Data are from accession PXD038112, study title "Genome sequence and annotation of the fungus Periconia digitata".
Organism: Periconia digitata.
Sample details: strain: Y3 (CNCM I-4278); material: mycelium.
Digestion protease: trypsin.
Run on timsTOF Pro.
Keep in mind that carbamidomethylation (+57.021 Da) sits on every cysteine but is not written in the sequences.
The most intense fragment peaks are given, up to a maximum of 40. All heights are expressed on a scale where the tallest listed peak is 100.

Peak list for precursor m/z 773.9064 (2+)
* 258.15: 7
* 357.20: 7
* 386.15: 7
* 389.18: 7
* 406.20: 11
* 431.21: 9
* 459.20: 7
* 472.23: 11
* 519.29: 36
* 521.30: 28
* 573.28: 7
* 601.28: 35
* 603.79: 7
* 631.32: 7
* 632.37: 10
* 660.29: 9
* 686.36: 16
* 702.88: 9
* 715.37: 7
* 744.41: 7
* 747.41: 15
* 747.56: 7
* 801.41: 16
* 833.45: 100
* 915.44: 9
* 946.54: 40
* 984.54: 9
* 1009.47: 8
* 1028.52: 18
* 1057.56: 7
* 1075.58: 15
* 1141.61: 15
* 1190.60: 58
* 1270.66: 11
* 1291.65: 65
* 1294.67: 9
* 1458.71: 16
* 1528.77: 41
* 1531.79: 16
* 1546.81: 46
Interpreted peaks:
  406.20 y3
  519.29 y4
  632.37 y5
  833.45 y7
  946.54 y8
  1075.58 y9
  1190.60 y10
  1291.65 y11
  702.88 y12++
  472.23 b5
  601.28 b6
  801.41 b8
  915.44 b9
  1028.52 b10
  1141.61 b11
  389.18 y3-NH3
  1057.56 y9-H2O
  573.28 a6
  1546.81 precursor
  459.20 int LTDE
Candidate: AALTDEISNLIQMK (99%)
Chemical formula: C66H115N17O23S | Share of listed intensity explained: 68% | Cleavages seen: 10 of 13 | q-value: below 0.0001 | Source protein: RhoGAP-domain-containing protein (PDIGIT_LOCUS7163, A0A9W4UEZ5) | Location: 763-776 | Organism: Periconia digitata | Order taken from the database: Q12-K14